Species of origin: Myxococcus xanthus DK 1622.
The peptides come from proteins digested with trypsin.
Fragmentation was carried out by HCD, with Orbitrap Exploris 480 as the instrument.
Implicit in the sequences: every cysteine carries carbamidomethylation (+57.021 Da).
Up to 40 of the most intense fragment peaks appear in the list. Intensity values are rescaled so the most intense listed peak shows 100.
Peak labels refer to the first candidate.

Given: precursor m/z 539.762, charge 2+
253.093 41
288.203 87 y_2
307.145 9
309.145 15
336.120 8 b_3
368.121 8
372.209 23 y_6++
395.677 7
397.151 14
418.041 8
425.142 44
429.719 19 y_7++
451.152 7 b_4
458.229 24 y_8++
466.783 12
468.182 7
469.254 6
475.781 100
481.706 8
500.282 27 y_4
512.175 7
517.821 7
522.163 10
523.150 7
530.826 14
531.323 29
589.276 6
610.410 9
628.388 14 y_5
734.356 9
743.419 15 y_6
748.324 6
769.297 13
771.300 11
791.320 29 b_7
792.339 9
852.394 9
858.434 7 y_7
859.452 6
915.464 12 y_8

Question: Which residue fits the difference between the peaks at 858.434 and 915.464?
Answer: The gap amounts to 57.030; the matching residue is glycine (G) at residue mass 57.021.

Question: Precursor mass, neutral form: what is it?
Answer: 1077.509 Da, i.e. (m/z − 1.00728) × 2.

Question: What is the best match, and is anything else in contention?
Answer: YGN[Deamidated]DKPDLR
ID confidence: almost certain, 99%

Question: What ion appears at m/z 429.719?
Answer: Ion: y_7++. m/z: 429.719. Corresponds to the last 7 residues (NDKPDLR), charge 2+.

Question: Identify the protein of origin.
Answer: Aspartate--tRNA(Asp/Asn) ligase (aspS, Q1D3C3), residues 290 to 298.